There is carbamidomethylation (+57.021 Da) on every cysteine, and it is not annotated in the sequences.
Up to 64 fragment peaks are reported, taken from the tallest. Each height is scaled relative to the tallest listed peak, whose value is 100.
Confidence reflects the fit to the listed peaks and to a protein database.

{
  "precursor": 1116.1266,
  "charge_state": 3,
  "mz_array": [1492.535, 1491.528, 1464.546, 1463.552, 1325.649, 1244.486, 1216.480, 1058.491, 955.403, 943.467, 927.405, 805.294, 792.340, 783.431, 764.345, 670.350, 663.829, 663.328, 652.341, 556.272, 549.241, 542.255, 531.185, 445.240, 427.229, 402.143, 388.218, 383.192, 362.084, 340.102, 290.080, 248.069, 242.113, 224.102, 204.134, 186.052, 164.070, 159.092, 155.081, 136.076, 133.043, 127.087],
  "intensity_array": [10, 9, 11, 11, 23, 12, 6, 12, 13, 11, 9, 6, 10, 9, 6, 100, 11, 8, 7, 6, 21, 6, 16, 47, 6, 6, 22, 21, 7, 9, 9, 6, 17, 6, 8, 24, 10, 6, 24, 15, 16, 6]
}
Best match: GYRGDGWYCECSPGSCEPGLDCLPQGPSGK - 0.90
Modifications: only the fixed ones | Elemental formula: C139H204N40O49S4 | Theoretical neutral mass: 3345.3584 Da | Error: -0.1 ppm | Matched intensity: 90% | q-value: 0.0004 | Source protein: Uromodulin (Umod, A6I8L1) | Protein's organism: Rattus norvegicus | Order not fixed by the main ion series: G1-D5, G6-W7, C9-E10, C11-S12, P13-E17, P18-L20, P24-Q25, P27-S28, G29-K30
Peaks accounted for: 204.134 y2 | 388.218 y4 | 445.240 y5 | 670.350 y7 | 783.431 y8 | 943.467 y9 | 1058.491 y10 | 1325.649 y13 | 663.328 y13++ | 549.241 b5 | 792.340 b7 | 955.403 b8 | 1244.486 b10 | 1491.528 b12 | 427.229 y5-H2O | 556.272 y6-NH3 | 652.341 y7-H2O | 764.345 a7 | 927.405 a8 | 1216.480 a10 | 1463.552 a12 | 127.087 PG-CO internal | 155.081 PG internal | 224.102 SPG-H2O internal | 242.113 SPG internal | 248.069 CS internal | 290.080 CE internal | 383.192 PGLD internal | 402.143 CSPG internal | 531.185 PGSCE internal | 133.043 immonium C(cam) | 136.076 immonium Y | 159.092 immonium W | 663.829 y13++ isotope | 1464.546 a12 isotope | 1492.535 b12 isotope

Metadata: Species: Rattus norvegicus. The sample: method: nanoLC-MS/MS, data-dependent acquisition, label-free. Enzyme used for proteolysis: trypsin.